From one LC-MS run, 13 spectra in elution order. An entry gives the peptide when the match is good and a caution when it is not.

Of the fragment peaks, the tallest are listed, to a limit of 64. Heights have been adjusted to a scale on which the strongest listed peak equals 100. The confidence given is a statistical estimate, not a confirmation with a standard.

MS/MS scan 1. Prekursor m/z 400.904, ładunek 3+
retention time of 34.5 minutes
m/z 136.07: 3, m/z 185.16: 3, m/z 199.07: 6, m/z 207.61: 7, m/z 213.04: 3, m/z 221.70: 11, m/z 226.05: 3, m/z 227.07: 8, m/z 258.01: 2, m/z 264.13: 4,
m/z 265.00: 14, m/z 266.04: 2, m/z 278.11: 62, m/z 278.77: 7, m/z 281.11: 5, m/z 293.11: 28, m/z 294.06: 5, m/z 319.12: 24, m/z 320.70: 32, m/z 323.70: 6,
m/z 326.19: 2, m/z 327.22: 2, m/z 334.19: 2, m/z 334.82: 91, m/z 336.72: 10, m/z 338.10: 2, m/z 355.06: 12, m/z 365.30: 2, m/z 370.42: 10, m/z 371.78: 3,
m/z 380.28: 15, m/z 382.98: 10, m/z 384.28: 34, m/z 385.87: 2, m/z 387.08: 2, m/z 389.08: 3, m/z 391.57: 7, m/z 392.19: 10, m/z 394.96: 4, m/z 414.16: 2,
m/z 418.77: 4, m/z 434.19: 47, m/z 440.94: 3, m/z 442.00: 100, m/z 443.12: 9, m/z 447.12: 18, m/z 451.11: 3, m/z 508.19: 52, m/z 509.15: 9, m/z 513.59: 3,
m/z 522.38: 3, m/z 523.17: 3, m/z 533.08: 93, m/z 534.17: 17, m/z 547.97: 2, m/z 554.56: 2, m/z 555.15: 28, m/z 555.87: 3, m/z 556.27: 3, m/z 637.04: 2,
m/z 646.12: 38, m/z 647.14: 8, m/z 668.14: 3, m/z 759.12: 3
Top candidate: [+304.2071]-HILVDGSR (confidence 0.95)
Elemental formula: C46[13C]7H90N14[15N]2O15
Ions assigned:
  442.00 b1 or b5²⁺
  533.08 y5
  334.82 b3²⁺
  278.11 b2²⁺
  434.19 y4
  646.12 y6
  384.28 b4²⁺
  555.15 b2
  319.12 y3
  534.17 y5 iso1
  380.28 y7²⁺
  221.70 b1²⁺
  647.14 y6 iso1
  323.70 y6²⁺
  759.12 y7
  668.14 b3
  513.59 b7²⁺
  414.16 a1

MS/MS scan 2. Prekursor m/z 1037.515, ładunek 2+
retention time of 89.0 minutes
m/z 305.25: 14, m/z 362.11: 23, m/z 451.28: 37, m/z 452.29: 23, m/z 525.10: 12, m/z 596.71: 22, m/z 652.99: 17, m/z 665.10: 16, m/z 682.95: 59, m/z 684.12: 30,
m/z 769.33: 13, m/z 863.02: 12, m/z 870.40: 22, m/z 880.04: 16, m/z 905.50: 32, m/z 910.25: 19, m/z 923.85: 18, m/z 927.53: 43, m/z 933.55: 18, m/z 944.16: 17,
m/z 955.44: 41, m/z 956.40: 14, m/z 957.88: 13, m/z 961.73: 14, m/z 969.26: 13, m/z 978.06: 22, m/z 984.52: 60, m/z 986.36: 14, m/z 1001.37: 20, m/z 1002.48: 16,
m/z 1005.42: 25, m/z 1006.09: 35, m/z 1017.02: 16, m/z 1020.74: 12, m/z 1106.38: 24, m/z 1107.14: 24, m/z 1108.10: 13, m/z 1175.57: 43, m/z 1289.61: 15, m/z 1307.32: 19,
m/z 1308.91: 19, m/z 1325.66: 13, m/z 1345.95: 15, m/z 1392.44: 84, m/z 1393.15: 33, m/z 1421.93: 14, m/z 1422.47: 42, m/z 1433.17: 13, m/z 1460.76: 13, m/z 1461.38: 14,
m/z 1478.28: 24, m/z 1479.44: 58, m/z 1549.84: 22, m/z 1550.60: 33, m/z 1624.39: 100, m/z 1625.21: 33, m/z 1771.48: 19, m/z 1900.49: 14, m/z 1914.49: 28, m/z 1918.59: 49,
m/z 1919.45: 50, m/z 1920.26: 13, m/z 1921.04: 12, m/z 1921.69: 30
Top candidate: [+304.2071]-GYASPYM[+31.9898]VTDSDK[+304.2071] (confidence 0.40) / none of these (confidence 0.60)
Ions assigned:
  451.28 y1
  1106.38 b7
  362.11 b1
  1549.84 y11
  665.10 b4-H2O
  525.10 b2

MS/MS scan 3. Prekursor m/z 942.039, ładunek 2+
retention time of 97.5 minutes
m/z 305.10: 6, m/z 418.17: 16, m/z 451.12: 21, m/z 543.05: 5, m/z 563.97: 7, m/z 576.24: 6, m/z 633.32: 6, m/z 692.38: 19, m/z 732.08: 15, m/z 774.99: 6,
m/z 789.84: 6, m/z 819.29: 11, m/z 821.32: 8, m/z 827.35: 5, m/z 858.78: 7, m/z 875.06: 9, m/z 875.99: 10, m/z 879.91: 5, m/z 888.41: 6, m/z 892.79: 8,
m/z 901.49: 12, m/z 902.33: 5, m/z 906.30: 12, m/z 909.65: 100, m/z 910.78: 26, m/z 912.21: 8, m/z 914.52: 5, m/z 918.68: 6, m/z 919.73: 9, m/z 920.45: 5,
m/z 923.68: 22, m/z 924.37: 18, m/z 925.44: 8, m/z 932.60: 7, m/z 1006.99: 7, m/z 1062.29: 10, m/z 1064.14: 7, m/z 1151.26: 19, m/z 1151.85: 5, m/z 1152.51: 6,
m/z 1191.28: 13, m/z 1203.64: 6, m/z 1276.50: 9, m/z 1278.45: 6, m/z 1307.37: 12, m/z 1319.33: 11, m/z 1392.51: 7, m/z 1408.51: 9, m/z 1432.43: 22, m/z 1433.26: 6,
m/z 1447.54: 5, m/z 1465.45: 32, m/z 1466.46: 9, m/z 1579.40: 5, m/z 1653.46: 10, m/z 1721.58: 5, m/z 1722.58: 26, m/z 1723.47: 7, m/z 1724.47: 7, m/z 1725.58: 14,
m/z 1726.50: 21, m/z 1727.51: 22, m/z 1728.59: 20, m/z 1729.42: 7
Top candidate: [+304.2071]-IGTGVSGGEEGALK[+304.2071] (confidence 0.99)
Elemental formula: C69[13C]14H141N17[15N]4O27
Ions assigned:
  1465.45 y13
  1432.43 b13
  451.12 y1
  1151.26 y9
  418.17 b1
  732.08 b5
  1191.28 b10
  1307.37 y11
  1319.33 b12
  819.29 b6
  1062.29 b9
  1466.46 y13 iso1
  1408.51 y12
  821.32 y5
  1064.14 y8
  563.97 y2
  1433.26 b13 iso1
  1447.54 y13-H2O

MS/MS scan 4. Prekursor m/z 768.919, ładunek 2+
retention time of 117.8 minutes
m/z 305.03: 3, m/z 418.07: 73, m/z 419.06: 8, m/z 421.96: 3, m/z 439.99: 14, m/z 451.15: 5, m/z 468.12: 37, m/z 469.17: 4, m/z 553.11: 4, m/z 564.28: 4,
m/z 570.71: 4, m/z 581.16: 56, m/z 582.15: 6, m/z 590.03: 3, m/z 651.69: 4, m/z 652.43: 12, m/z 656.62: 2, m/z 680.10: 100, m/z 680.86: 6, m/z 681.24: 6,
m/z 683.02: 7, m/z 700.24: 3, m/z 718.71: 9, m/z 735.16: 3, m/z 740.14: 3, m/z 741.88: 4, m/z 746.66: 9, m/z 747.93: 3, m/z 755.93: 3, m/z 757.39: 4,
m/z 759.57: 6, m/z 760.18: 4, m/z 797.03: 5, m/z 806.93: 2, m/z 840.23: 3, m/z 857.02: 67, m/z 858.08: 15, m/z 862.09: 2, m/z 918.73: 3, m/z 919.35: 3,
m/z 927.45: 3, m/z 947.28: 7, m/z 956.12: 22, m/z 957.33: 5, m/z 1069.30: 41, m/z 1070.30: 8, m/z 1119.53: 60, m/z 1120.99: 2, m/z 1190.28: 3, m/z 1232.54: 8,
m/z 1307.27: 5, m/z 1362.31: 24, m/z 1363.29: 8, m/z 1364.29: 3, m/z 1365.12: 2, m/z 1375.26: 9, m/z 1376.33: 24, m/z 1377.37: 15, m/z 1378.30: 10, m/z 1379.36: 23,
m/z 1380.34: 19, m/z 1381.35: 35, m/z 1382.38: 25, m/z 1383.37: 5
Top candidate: [+304.2071]-YIVPGLGDAGDR (confidence 0.99)
Elemental formula: C62[13C]7H110N16[15N]2O21
Ions assigned:
  680.10 b3
  418.07 y4
  857.02 y9
  1119.53 b8
  581.16 b2
  1069.30 y11
  468.12 b1
  1362.31 b11
  956.12 y10
  858.08 y9 iso1
  439.99 a1
  652.43 a3
  1070.30 y11 iso1
  1363.29 b11 iso1
  419.06 y4 iso1
  947.28 b6
  582.15 b2 iso1
  469.17 b1 iso1
  553.11 a2
  590.03 y6
  1190.28 b9
  840.23 y9-NH3
  919.35 a6

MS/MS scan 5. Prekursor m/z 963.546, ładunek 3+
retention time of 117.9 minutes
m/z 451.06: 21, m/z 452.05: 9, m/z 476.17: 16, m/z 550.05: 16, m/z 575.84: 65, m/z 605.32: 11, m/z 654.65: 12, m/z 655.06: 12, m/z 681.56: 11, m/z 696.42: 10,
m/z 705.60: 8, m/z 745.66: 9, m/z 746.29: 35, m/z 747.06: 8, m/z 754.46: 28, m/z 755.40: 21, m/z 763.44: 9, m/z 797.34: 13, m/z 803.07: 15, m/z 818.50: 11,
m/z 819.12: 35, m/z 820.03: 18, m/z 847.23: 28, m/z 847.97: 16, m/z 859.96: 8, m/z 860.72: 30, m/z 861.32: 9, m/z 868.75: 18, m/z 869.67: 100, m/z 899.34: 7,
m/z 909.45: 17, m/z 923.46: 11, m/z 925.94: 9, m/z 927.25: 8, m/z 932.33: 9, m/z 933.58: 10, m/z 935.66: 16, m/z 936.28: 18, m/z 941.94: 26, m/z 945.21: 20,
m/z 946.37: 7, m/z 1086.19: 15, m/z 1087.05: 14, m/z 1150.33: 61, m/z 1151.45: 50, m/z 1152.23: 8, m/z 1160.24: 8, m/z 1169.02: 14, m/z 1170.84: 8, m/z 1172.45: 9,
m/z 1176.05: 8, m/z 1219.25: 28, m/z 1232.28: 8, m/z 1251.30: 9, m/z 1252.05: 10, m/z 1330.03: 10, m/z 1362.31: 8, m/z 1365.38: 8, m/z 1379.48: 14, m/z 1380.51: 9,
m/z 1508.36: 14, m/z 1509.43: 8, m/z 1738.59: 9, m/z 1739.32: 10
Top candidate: [+304.2071]-K[+304.2071]VDEEVTVQTPGGEM[+15.9949]LVK[+304.2071] with an M+1 precursor (confidence 0.90) / [+304.2071]-K[+304.2071]VDEEVTVQTP[+15.9949]GGEMLVK[+304.2071] with an M+1 precursor (confidence 0.05)
Elemental formula: C108[13C]21H218N24[15N]6O40S
Ions assigned for the first candidate:
  869.67 b10²⁺
  575.84 y8²⁺
  1150.33 y8
  1151.45 y8 iso1
  819.12 b9²⁺
  1219.25 b17²⁺
  451.06 y1
  476.17 b3²⁺
  550.05 y2
  1379.48 y10
  654.65 b6²⁺
  605.32 b5²⁺
  923.46 a3
  1380.51 y10 iso1
  1251.30 y9
  452.05 y1 iso1
  1160.24 b16-H2O²⁺
  705.60 b7²⁺

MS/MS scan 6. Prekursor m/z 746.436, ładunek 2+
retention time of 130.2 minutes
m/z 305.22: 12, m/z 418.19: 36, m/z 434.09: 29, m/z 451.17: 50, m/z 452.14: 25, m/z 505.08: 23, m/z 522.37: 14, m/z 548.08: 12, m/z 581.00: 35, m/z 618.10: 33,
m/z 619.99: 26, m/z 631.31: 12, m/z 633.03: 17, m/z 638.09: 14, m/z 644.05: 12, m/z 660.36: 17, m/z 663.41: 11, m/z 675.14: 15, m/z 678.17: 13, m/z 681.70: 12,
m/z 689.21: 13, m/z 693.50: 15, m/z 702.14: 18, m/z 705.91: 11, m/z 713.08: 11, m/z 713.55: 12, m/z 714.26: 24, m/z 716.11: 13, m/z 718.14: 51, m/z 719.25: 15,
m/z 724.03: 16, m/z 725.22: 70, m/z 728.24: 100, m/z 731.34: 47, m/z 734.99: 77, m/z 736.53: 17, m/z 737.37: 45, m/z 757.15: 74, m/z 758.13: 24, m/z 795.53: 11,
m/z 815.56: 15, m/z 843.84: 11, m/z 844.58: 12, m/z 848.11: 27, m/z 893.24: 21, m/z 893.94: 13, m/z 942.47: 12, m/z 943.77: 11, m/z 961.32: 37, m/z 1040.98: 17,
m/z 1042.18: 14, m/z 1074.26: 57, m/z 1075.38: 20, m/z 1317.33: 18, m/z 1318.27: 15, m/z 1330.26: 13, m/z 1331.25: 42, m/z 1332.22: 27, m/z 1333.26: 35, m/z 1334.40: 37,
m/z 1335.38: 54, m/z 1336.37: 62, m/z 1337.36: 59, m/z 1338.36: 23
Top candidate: [+304.2071]-LTTDLIINER (confidence 0.98)
Elemental formula: C59[13C]7H115N15[15N]2O21
Ions assigned:
  734.99 b4
  757.15 y6
  1074.26 y9
  737.37 precursor-H2O²⁺
  961.32 b6
  418.19 b1 or y3
  848.11 b5
  619.99 b3
  758.13 y6 iso1
  1075.38 y9 iso1
  1317.33 b9
  1318.27 b9 iso1
  644.05 y5

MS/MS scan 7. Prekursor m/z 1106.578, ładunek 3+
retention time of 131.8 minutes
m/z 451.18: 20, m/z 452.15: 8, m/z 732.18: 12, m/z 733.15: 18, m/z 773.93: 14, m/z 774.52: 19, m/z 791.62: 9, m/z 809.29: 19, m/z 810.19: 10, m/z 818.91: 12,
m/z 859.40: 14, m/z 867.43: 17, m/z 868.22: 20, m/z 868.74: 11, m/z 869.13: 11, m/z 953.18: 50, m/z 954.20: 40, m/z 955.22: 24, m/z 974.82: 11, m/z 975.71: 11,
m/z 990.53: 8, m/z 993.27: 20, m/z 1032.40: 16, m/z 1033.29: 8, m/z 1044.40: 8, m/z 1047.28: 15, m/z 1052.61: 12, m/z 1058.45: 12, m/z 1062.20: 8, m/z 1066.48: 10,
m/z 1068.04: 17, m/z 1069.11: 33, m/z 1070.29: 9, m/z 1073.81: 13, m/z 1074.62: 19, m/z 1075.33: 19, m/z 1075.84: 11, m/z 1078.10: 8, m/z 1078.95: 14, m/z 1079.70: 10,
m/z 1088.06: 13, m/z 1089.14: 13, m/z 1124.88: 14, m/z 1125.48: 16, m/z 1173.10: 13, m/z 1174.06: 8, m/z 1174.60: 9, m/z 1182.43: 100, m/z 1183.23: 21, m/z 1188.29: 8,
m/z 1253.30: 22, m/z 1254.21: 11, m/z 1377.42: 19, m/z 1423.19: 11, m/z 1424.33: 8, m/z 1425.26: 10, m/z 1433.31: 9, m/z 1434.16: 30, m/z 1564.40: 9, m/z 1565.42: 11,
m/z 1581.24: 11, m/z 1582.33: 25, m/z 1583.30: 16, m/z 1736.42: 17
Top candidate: [+304.2071]-QHLYEVNM[+15.9949]GATAVGTGLNADPEYIK[+304.2071] with an M+2 precursor (confidence 0.95)
Elemental formula: C134[13C]14H233N33[15N]4O46S
Ions assigned:
  1182.43 b20²⁺
  953.18 y5
  1253.30 y8
  451.18 y1
  809.29 b12-H2O²⁺
  1074.62 b6
  1032.40 b17²⁺
  1124.88 b19²⁺
  1089.14 b18²⁺
  1173.10 b20-H2O²⁺
  732.18 b10²⁺
  1254.21 y8 iso1
  975.71 b16²⁺
  791.62 y12²⁺
  1433.31 b24²⁺ or y24-H2O²⁺
  1188.29 b7
  452.15 y1 iso1

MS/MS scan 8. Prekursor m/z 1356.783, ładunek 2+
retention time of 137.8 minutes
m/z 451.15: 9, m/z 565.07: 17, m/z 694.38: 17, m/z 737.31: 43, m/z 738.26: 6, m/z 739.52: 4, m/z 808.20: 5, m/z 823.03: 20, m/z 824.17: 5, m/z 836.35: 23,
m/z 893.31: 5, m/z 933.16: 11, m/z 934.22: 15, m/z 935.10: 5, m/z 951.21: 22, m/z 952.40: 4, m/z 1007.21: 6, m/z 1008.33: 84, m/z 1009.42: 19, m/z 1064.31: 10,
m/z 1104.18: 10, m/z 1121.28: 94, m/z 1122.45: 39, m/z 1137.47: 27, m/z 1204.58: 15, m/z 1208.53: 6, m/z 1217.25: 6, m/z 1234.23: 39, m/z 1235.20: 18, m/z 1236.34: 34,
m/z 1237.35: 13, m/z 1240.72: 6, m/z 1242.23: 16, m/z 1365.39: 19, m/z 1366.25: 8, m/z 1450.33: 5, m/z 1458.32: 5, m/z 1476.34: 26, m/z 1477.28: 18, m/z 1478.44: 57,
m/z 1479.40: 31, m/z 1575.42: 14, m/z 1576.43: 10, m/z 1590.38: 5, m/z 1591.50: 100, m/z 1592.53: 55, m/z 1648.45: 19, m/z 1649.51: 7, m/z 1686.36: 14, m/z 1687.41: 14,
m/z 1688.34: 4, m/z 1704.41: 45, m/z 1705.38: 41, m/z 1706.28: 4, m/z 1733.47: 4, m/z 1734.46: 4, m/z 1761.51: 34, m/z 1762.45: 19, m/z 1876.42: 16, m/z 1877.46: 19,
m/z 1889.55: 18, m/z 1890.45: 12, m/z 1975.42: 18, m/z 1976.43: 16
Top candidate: [+304.2071]-K[+304.2071]VGDEVEIIGLQEENK[+304.2071] (confidence 0.99)
Elemental formula: C101[13C]21H205N23[15N]6O38
Ions assigned:
  1591.50 b9
  1121.28 y7
  1008.33 b4
  1478.44 b8
  1592.53 b9 iso1
  737.31 b1
  1234.23 y8
  1122.45 y7 iso1
  1236.34 b6
  1479.40 b8 iso1
  1137.47 b5
  1476.34 y10
  836.35 b2
  951.21 y5
  823.03 y4
  1365.39 b7
  1009.42 b4 iso1
  1477.28 y10 iso1
  1235.20 y8 iso1
  565.07 y2
  694.38 y3
  934.22 y5-NH3
  1575.42 y11
  1237.35 b6 iso1
  933.16 y5-H2O
  1104.18 y7-NH3
  1576.43 y11 iso1
  1064.31 y6
  451.15 y1
  1366.25 b7 iso1
  1208.53 a6
  738.26 b1 iso1
  1217.25 y8-NH3
  935.10 y5-NH3 iso1
  824.17 y4 iso1
  893.31 b3
  808.20 a2
  1458.32 y10-H2O
  952.40 y5 iso1

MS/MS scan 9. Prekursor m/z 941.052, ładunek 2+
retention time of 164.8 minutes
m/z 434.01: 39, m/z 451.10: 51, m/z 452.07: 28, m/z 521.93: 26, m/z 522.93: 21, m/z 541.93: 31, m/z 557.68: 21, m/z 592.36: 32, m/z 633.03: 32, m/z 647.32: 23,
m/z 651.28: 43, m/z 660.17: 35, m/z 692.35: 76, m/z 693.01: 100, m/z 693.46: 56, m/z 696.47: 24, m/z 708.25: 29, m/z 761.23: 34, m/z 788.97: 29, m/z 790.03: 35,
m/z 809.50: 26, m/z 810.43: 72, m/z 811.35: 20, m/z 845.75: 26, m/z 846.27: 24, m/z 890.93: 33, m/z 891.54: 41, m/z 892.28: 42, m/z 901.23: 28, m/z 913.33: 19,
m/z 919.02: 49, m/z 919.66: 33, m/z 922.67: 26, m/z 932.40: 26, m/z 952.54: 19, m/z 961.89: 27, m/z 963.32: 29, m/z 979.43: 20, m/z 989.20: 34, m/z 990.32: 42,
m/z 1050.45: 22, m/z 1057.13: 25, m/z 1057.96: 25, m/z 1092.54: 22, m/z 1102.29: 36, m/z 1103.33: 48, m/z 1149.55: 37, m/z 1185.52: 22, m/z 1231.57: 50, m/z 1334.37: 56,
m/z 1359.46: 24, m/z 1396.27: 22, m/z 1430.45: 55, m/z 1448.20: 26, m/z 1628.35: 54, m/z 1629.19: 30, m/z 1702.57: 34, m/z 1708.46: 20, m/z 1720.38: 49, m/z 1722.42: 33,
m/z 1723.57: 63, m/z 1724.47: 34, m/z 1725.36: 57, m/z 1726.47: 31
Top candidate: [+304.2071]-EILEEALQ[+0.9840]QAK[+304.2071] (confidence 0.25) / [+304.2071]-EILEEALQQ[+0.9840]AK[+304.2071] (confidence 0.20) / none of these (confidence 0.55)
Ions assigned for the first candidate:
  1334.37 y9
  1430.45 b10
  451.10 y1
  1231.57 b8
  892.28 y5
  434.01 b1
  1102.29 b7
  660.17 b3
  989.20 b6
  761.23 y4-H2O or a4
  963.32 y6
  788.97 b4
  521.93 y2
  1359.46 b9
  1092.54 y7

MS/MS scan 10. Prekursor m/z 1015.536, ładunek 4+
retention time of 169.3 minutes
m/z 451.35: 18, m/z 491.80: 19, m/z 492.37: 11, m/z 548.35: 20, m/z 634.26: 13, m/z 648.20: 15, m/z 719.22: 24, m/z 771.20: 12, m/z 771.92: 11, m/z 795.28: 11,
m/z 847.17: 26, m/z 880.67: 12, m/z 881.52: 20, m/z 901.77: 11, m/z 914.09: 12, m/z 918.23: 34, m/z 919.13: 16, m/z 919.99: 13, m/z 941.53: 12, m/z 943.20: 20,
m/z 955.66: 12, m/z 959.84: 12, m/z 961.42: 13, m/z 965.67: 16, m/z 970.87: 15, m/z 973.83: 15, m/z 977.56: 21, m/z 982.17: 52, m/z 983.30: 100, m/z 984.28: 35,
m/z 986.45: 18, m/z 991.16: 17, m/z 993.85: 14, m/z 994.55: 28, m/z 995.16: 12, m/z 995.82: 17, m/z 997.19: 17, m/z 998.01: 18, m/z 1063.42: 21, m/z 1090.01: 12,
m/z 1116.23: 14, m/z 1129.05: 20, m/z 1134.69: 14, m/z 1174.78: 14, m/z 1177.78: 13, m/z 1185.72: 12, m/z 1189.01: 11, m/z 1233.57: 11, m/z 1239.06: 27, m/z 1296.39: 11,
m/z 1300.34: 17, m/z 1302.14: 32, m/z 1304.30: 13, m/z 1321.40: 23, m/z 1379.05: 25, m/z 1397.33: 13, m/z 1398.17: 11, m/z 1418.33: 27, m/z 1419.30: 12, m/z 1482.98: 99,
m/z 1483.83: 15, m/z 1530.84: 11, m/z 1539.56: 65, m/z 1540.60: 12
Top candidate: [+304.2071]-TELAQLETLDNGK[+304.2071]PINETTN[+0.9840]GDIPLAIEHM[+15.9949]R (confidence 0.75) / none of these (confidence 0.25)
Ions assigned:
  1482.98 b22²⁺
  1539.56 b23²⁺
  982.17 y8
  1418.33 b10
  847.17 b5
  719.22 b4
  1321.40 y21²⁺
  943.20 b6-NH3
  648.20 b3
  970.87 y17²⁺
  634.26 y11²⁺
  1419.30 b10 iso1
  914.09 y16²⁺
  771.92 y6

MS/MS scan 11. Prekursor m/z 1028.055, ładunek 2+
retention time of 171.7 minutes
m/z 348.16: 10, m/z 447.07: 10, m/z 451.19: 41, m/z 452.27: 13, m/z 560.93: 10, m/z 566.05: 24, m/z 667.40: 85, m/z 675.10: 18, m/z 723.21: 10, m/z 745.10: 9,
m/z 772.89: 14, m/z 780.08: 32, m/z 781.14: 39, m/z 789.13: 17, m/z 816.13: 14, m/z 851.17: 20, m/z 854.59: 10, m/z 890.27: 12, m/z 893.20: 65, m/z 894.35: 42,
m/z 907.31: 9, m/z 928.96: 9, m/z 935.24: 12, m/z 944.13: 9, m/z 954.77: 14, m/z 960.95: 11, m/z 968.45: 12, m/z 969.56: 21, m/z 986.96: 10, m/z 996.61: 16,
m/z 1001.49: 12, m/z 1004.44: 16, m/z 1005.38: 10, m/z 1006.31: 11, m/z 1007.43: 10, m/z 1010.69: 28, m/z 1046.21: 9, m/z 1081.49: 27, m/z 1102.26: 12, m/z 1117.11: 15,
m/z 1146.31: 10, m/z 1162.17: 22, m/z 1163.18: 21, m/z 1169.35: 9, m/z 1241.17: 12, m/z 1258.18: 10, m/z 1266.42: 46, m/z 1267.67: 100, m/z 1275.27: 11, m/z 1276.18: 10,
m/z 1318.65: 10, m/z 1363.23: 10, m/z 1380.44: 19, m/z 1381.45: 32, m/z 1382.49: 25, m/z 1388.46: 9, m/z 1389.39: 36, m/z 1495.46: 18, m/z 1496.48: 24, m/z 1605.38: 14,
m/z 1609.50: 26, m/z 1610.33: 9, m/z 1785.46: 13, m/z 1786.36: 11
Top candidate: M[+15.9949]EAVLDNPYILITDK[+304.2071] (confidence 0.99)
Elemental formula: C86[13C]7H152N18[15N]2O29S
Ions assigned:
  667.40 y3
  893.20 y5
  1266.42 y8
  894.35 y5 iso1
  451.19 y1
  780.08 y4
  566.05 y2
  1162.17 b10
  1380.44 y9
  675.10 b6
  1495.46 y10
  789.13 b7
  452.27 y1 iso1
  1006.31 y6
  1275.27 b11
  447.07 b4
  1276.18 b11 iso1
  1258.18 b11-NH3
  1388.46 b12
  1169.35 y7

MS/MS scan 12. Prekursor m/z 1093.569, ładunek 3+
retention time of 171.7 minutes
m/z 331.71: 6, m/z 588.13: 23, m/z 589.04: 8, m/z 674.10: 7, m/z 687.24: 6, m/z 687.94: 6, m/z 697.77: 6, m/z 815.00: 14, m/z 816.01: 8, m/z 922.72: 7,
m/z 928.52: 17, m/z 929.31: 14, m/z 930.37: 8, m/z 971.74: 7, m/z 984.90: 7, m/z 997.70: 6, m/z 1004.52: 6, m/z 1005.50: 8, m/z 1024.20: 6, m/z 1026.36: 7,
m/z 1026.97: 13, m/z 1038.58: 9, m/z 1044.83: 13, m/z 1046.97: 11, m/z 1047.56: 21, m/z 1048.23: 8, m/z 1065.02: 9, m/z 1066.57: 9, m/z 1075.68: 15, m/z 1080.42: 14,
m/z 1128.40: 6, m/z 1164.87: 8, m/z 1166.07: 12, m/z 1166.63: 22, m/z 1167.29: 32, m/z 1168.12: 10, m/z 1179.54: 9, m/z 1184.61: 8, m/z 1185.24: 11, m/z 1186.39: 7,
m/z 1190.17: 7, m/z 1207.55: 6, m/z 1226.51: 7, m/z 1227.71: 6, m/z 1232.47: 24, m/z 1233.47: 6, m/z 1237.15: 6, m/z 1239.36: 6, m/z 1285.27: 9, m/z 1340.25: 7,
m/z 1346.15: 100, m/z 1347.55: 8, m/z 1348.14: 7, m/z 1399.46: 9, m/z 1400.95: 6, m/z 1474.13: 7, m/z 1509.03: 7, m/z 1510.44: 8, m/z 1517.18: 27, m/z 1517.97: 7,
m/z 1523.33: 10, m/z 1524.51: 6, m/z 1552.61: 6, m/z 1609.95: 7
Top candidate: [+304.2071]-QQIQNYQSDIEVQDVGTVIQVGDGIAR with an M+1 precursor (confidence 0.65) / [+304.2071]-QQIQN[+0.9840]YQSDIEVQDVGTVIQVGDGIAR (confidence 0.10) / [+304.2071]-Q[+0.9840]QIQNYQSDIEVQDVGTVIQVGDGIAR (confidence 0.05) / none of these (confidence 0.20)
Ions assigned for the first candidate:
  1346.15 b21²⁺
  1167.29 y12-H2O or b18-NH3²⁺
  1517.18 b25²⁺
  1232.47 b19²⁺
  588.13 y6
  1166.63 b18-H2O²⁺
  928.52 y9
  1075.68 b16²⁺
  815.00 y8
  1026.97 y20-H2O²⁺
  1185.24 y12
  1046.97 b15²⁺
  1399.46 y14
  1066.57 b16-H2O²⁺
  589.04 y6 iso1
  816.01 y8 iso1
  674.10 b3
  1186.39 y12 iso1
  687.24 y7
  1207.55 b7
  1128.40 y11

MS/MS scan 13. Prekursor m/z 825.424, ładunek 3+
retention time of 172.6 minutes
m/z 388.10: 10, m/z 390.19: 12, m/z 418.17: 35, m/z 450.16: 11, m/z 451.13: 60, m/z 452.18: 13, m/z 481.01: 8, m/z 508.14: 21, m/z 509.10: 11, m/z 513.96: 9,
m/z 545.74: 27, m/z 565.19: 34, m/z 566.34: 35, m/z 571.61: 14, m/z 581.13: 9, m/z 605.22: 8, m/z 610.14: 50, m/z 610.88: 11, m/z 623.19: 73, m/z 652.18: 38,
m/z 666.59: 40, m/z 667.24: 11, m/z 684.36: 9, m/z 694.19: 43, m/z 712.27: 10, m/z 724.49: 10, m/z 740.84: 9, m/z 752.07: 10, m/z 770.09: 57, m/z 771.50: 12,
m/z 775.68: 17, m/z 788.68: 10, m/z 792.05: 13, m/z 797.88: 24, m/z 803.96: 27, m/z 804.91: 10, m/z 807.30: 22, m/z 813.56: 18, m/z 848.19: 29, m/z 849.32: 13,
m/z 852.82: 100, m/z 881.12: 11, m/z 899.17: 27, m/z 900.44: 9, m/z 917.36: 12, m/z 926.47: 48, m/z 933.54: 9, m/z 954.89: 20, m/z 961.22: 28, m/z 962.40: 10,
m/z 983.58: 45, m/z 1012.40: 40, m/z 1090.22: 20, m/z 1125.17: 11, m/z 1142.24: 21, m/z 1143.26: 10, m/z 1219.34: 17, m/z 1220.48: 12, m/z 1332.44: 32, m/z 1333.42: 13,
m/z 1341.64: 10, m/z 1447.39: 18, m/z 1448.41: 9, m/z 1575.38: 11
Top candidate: [+304.2071]-M[+31.9898]IAPVLEELDQEM[+15.9949]GDK[+304.2071] (confidence 0.85) / none of these (confidence 0.15)
Elemental formula: C93[13C]14H178N20[15N]4O37S2
Ions assigned:
  852.82 b12²⁺
  623.19 y3
  451.13 y1
  770.09 y4
  610.14 b8²⁺
  926.47 b13²⁺
  666.59 b9²⁺
  1012.40 b15²⁺
  652.18 b3
  566.34 y2
  1332.44 b9
  848.19 b5
  961.22 b6
  899.17 y5
  1142.24 y7
  1090.22 b7
  954.89 b14²⁺
  1447.39 b10
  813.56 y11²⁺
  1219.34 b8
  571.61 y7²⁺
  452.18 y1 iso1
  1333.42 b9 iso1
  849.32 b5 iso1
  1220.48 b8 iso1
  917.36 b13-H2O²⁺
  1125.17 y7-NH3
  450.16 y5²⁺
  1575.38 b11
  881.12 y5-H2O
  1143.26 y7 iso1
  788.68 b11²⁺
  724.49 b10²⁺
  962.40 b6 iso1
  752.07 y4-H2O
  1448.41 b10 iso1
  581.13 b2
  513.96 y6²⁺

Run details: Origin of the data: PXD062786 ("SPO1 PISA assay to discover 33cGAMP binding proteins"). The sample comes from Bacillus phage SPO1. Recorded for this sample: material: phage-infected cell lysate; extract: soluble protein after heat treatment (PISA); multiplexed conditions: buffer control, 3′3′-cGAMP 200 µM, 3′3′-cGG 200 µM; heat gradient 48–58 °C. The peptides come from proteins digested with trypsin. Fragmentation: CID; instrument: Orbitrap Eclipse. Fragment tolerance: 0.5 m/z.